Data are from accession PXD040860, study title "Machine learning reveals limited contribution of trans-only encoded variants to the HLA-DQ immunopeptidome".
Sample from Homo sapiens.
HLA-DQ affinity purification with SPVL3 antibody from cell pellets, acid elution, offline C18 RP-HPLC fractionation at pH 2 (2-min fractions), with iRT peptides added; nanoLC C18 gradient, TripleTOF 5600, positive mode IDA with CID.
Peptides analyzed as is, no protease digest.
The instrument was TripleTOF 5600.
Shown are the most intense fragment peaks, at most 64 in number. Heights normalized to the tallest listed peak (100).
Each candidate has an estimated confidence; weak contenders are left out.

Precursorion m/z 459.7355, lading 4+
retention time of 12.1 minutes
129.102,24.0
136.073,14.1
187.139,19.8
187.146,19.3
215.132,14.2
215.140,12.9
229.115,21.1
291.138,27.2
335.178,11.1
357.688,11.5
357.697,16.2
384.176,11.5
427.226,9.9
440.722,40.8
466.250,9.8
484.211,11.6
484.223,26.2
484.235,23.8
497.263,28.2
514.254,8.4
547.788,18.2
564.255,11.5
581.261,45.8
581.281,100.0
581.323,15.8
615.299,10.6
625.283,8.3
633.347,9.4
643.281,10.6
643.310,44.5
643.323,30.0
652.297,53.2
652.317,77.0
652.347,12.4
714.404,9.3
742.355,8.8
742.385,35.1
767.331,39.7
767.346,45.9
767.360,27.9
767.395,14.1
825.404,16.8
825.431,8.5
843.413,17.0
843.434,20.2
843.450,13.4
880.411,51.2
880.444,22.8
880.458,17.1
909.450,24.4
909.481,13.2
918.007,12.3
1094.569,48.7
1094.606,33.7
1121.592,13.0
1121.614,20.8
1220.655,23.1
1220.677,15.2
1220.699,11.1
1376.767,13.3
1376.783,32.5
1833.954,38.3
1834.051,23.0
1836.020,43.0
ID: TSKYYVTIIDAPGHRD
Match confidence: 99%
Precursor error: -4.6 ppm
Fragment matches: y4 = 484.223 | y5 = 581.281 | y5++ = 291.138 | y6 = 652.317 | y7 = 767.346 | y7++ = 384.176 | y8 = 880.411 | y8++ = 440.722 | y9++ = 497.263 | y10 = 1094.569 | y10++ = 547.788 | b5 = 643.310 | b6 = 742.385 | b7 = 843.434 | y5-NH3 = 564.255 | b5-H2O = 625.283 | b7-H2O = 825.404 | int(TI-CO) = 187.146 | int(TI) = 215.140 | int(ID) = 229.115 | imm Y = 136.073